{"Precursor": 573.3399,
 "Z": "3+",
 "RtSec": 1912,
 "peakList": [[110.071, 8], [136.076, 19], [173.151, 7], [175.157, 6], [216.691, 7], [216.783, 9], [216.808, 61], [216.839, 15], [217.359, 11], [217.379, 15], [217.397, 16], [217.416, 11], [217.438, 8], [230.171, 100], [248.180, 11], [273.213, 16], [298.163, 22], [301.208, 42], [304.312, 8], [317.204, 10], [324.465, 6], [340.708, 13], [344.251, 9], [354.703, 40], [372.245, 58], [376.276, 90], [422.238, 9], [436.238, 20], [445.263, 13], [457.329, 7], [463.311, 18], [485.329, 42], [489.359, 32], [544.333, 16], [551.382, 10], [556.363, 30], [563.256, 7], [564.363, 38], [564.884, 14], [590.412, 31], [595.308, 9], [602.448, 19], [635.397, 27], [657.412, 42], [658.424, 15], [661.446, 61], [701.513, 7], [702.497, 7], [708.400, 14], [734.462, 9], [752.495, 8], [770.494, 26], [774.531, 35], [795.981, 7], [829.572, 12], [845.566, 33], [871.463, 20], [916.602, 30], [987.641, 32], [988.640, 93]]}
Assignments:
y1: 376.276
y2: 463.311
y3: 564.363
y4: 635.397
y5: 734.462
b3: 595.308
b3++: 298.163
b4: 708.400
b4++: 354.703
b5: 871.463
b5++: 436.238
imm H: 110.071
imm Y: 136.076
cleaved tag: 230.171
Likeliest peptide: (tmt)-HNNLYLVATSK(tmt)
Conf.: high, 99%
Molecular formula: C72[13C]8H130N18[15N]2O21 | Theoretical neutral mass: 1716.9928 Da | Mass error: +2.9 ppm | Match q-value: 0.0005 | Source protein: AP-1 complex subunit mu-1 (Ap1m1, Q32Q06) | Position in protein: 62-72 | Neutral mass: 1716.998 Da | Order not fixed by the main ion series: H1-N3

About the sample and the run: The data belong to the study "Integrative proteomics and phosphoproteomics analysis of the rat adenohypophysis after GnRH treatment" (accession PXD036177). Sample species: Rattus norvegicus. Recorded for this sample: material: adenohypophysis; multiplexed conditions: negative control and GnRH (gonadorelin) treated. Protease: trypsin. Instrument: Q Exactive HF, HCD.